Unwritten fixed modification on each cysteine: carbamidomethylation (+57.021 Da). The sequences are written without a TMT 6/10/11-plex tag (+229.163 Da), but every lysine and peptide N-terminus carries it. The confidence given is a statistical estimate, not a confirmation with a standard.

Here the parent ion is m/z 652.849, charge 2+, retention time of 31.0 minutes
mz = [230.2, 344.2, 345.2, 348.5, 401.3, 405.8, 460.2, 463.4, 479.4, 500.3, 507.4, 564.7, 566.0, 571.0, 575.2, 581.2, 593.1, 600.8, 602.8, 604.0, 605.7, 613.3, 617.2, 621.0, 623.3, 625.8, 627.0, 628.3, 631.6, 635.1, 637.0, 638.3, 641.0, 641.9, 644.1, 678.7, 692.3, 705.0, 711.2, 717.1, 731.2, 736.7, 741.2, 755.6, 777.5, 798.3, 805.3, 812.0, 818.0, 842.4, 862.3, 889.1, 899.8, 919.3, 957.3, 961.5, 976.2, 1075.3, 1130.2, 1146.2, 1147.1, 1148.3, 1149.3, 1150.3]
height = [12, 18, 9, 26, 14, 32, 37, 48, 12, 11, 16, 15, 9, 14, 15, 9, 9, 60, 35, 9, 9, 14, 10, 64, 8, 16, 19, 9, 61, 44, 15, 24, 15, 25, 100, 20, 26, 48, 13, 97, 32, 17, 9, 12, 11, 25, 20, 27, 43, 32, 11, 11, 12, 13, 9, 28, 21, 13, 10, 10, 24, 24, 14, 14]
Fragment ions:
500.3: y6
613.3: y7 +L
741.2: y8 +Q
798.3: y9 +G
961.5: y10 +Y
344.2: b1 +N
507.4: b2 +Y
692.3: b4 +GQ
805.3: b5 +L
862.3: b6 +G
919.3: b7 +G
976.2: b8 +G
479.4: a2
644.1: p-H2O(2+)
Top candidate: NYGQLGGGPGR
Probability: 99%
Mods: only the fixed ones
Elemental formula: C53[13C]4H90N17[15N]O17
Calculated monoisotopic mass: 1303.6836 Da
Matched intensity: 22%
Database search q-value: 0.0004
From protein: Sterol regulatory element-binding protein cleavage-activating protein (SCAP, Q12770)
Residues: 737-747
Observed mass: 1303.683 Da
Order not fixed by the main ion series: P9-R11

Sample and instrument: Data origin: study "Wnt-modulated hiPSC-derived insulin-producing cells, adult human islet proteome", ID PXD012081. The sample was obtained from Homo sapiens. Proteolysis was carried out with trypsin. The peptide ions were fragmented by CID; the mass spectrometer was Orbitrap Fusion. Fragment tolerance: 0.5 m/z.